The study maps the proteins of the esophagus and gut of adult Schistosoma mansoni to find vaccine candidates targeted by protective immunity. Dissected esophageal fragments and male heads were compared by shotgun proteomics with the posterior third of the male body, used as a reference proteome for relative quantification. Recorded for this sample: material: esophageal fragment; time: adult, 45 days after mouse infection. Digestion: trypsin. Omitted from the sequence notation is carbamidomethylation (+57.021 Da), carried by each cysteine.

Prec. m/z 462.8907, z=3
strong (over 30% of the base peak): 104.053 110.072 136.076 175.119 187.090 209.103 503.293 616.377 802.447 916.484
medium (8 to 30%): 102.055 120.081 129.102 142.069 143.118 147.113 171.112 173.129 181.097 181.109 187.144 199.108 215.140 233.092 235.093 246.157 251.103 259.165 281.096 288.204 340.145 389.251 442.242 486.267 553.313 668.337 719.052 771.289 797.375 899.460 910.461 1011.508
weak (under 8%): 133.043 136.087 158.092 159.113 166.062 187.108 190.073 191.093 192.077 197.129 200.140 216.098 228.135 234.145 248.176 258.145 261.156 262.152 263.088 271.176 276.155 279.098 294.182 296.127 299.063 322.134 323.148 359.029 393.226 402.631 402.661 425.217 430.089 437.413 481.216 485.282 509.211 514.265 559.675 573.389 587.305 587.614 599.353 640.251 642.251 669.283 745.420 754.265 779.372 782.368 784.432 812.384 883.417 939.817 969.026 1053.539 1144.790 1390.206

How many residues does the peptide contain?
It contains 12 residues.

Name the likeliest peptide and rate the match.
#1 MMAHNGEINTLR [confident]

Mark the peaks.
* 175.119 = y1 +R
* 288.204 = y2 +L
* 389.251 = y3 +T
* 503.293 = y4 +N
* 616.377 = y5 +I
* 745.420 = y6 +E
* 802.447 = y7 +G
* 916.484 = y8 +N
* 1053.539 = y9 +H
* 263.088 = b2 +MM
* 642.251 = b6
* 771.289 = b7 +E
* 158.092 = y1-17
* 271.176 = y2-17
* 485.282 = y4-18
* 486.267 = y4-17
* 599.353 = y5-17
* 784.432 = y7-18
* 899.460 = y8-17
* 754.265 = b7-17
* 235.093 = a2
* 181.109 = internal AH-28
* 187.144 = internal TL-28
* 197.129 = internal TL-18
* 200.140 = internal IN-28
* 209.103 = internal AH
* 215.140 = internal TL
* 216.098 = internal NT
* 228.135 = internal IN
* 323.148 = internal AHN
* 340.145 = internal MAH
* 102.055 = imm E
* 104.053 = imm M
* 110.072 = imm H

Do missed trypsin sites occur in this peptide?
None.

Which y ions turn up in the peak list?
y1, y2, y3, y4, y5, y6, y7, y8 and y9.

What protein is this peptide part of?
glutamate synthase (NADH) (A0A3Q0KL96), residues 250 to 261.